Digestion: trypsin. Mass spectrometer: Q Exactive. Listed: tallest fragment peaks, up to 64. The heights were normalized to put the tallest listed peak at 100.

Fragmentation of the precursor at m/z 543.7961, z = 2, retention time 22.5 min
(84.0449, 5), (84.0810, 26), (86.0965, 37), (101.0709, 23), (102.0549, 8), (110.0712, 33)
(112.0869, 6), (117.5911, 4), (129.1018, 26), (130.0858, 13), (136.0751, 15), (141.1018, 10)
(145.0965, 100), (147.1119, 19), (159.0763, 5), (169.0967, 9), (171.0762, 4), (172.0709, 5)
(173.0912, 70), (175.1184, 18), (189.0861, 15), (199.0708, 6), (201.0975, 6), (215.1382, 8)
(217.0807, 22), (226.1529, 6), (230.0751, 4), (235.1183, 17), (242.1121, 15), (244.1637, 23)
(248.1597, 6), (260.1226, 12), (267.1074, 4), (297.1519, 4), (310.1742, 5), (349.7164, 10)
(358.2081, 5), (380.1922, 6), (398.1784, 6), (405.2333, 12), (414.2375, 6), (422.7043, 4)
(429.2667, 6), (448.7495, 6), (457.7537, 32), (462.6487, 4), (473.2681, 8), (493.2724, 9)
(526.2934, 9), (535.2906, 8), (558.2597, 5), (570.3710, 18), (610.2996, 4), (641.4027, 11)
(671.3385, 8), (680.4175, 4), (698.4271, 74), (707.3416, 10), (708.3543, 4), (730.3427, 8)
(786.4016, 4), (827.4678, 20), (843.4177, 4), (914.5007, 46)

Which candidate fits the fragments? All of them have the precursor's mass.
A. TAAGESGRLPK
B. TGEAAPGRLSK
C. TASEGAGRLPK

Pick C, TASEGAGRLPK.

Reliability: high, 99%
Fragment ions: 145.0965 a2, 698.4271 y7, 173.0912 b2, 914.5007 y9, 86.0965 L/I immonium, 457.7537 y9++, 129.1018 y1-H2O, 84.0810 K-NH3 immonium, 244.1637 y2, 217.0807 internal SE, 827.4678 y8, 147.1119 y1, 570.3710 y5, 242.1121 b3-H2O, 189.0861 internal SE-CO, 130.0858 y1-NH3, 260.1226 b3, 405.2333 y8-H2O++, 641.4027 y6, 349.7164 y7++, 493.2724 y10++, 730.3427 b8, 102.0549 E immonium, 226.1529 y2-H2O, 414.2375 y8++, 199.0708 internal SE-H2O, 112.0869 R-NH3 immonium, 448.7495 y9-H2O++, 84.0449 E-H2O immonium, 159.0763 internal AS